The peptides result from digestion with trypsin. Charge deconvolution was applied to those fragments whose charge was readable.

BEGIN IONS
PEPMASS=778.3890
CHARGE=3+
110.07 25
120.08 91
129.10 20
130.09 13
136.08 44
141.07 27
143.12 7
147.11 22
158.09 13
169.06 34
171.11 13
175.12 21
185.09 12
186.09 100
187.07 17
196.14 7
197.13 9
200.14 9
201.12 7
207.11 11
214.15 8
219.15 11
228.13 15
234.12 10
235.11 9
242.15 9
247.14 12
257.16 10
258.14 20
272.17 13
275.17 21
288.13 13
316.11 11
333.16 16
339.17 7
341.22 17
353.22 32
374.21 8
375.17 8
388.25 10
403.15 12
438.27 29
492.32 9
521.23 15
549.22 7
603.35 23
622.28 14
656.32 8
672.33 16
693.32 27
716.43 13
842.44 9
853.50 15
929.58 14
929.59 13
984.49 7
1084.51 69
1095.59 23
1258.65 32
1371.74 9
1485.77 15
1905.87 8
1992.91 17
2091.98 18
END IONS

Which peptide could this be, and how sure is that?
ANFSGEELNLYNQHLSQLQK
ID confidence: 99%
Other contenders: none close

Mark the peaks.
110.07: imm. H; 120.08: imm. F; 129.10: y1-H2O; 130.09: y1-NH3; 136.08: imm. Y; 147.11: y1; 158.09: a2; 169.06: b2-NH3; 186.09: b2; 187.07: internal GE; 200.14: internal LN-CO; 201.12: internal LS; 207.11: internal FS-CO; 214.15: internal QL-CO; 228.13: internal LN; 235.11: internal FS; 242.15: internal QL; 257.16: y2-H2O; 258.14: y2-NH3; 275.17: y2; 316.11: internal GEE; 333.16: b3; 341.22: internal LNL; 388.25: y3; 603.35: y5; 716.43: y6; 1095.59: y9; 1258.65: y10; 1371.74: y11; 1485.77: y12